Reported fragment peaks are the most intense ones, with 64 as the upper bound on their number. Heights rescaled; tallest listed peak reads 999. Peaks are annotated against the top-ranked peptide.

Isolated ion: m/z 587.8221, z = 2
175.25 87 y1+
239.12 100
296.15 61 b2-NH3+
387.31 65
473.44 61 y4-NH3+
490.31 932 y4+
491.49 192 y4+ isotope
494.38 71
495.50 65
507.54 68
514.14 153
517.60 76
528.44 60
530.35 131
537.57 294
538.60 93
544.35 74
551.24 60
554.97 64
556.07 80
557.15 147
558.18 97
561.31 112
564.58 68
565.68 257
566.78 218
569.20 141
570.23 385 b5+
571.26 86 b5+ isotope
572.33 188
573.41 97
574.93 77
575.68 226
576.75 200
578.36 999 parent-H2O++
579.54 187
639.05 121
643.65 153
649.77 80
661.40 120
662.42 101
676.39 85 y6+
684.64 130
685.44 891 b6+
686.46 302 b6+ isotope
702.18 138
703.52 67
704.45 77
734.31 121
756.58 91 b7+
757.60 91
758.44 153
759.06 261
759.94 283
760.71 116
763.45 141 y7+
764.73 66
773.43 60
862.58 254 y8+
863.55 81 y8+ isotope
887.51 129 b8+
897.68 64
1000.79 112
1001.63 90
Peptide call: [Carbamidomethyl]-VRVSADAMLR
Conf.: weak
Measured neutral mass: 1173.630 Da

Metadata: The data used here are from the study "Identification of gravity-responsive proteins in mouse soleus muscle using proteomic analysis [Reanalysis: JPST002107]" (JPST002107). The sample was sourced from Mus musculus. Experimental condition: strain: C57BL/6J; material: soleus muscle; treatment: hindlimb unloading. The peptides result from digestion with trypsin. Data were collected on LTQ Orbitrap Elite. The fragment scans are low resolution (about ±0.5 m/z).